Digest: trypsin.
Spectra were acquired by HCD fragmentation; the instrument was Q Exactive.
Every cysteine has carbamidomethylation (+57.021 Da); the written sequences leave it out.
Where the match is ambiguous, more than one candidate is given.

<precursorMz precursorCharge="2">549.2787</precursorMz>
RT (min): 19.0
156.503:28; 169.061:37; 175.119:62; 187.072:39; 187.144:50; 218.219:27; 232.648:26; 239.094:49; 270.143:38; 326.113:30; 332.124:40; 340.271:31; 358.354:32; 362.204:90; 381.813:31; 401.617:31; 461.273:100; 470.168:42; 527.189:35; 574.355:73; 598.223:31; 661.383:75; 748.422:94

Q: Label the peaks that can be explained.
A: 362.204 y4; 461.273 y5 +V; 574.355 y6 +L; 661.383 y7 +S; 748.422 y8 +S; 187.072 b2 +EG; 169.061 b2-H2O; 332.124 b3-H2O

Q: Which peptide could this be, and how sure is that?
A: EGYSSLVGSAK
Posterior probability: 0.99
Other contenders: -